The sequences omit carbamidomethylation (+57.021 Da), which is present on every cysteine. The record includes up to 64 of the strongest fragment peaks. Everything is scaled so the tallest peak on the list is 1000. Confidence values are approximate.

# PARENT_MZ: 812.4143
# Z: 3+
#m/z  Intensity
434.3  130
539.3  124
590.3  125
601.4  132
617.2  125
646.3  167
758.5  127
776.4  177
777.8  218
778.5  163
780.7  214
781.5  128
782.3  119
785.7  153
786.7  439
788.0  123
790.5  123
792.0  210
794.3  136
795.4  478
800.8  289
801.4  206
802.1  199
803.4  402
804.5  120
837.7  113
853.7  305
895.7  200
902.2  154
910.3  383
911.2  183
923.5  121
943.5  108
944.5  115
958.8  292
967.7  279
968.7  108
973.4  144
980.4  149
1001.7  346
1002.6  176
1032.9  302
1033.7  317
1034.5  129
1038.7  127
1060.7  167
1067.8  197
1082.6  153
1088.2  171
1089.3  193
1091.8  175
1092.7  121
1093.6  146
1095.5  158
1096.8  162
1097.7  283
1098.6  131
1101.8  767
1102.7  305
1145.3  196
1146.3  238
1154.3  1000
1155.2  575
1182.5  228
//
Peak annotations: 434.3 = y4, 646.3 = y6, 853.7 = y16 2+, 910.3 = y17 2+, 967.7 = y18 2+, 1032.9 = y19 2+, 1154.3 = y21 2+, 617.2 = b5, 801.4 = b7, 895.7 = b16 2+, 1001.7 = b18 2+, 1101.8 = b20 2+, 1145.3 = b21 2+ or y21-H2O 2+
Sequences that fit:
- KNQMDIATTLLEFGARPDAESK, probability 0.99
PTMs: none
Calculated monoisotopic mass: 2434.2162 Da
Protein match: Ankyrin-2 (CGI_10019530, K1Q086)
Location: 640-661
Species: Magallana gigas
Observed mass: 2434.221 Da

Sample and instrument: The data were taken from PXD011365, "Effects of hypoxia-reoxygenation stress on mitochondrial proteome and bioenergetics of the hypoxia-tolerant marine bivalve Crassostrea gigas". The sample was sourced from Magallana gigas. Protease for the digest: trypsin. Fragments were measured at unit resolution, so match them within 0.5 m/z.